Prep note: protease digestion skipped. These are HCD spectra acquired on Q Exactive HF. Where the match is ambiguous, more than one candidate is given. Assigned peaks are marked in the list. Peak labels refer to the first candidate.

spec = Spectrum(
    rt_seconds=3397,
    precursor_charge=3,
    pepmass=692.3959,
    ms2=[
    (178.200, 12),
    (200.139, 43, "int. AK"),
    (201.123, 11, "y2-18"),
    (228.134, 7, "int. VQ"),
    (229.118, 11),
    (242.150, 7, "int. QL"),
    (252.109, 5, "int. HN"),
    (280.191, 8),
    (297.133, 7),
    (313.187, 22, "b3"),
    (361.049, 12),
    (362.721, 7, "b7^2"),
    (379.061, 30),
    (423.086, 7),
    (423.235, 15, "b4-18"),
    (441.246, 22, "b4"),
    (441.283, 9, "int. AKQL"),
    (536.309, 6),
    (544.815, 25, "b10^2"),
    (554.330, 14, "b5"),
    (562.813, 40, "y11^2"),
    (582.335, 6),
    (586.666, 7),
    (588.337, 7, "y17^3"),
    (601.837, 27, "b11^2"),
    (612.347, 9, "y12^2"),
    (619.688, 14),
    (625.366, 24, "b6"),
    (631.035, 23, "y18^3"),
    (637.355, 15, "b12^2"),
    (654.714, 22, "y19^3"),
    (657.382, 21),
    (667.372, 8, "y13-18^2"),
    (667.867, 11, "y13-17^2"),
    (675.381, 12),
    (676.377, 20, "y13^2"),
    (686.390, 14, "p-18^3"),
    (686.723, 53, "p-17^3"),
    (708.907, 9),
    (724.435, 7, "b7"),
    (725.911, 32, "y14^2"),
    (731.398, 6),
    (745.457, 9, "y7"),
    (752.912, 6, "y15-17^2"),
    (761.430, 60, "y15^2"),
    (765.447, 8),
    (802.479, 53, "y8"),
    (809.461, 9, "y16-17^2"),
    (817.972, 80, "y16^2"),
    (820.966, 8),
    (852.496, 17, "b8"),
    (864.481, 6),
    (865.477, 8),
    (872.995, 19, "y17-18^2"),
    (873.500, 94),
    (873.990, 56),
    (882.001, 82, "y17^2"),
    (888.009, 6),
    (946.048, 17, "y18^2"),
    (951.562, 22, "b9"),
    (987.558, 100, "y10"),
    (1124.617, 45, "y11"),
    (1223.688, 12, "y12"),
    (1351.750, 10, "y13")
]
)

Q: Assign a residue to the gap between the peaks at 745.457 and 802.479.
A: The spacing comes out at 57.022. That corresponds to glycine (G), residue mass 57.021.

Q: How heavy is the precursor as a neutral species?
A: 2074.166 Da, the result of (m/z minus 1.00728) times 3.

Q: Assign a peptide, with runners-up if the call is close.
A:
1. [Acetyl]-AAKQLAVQVHNAGGTLRVLS	0.99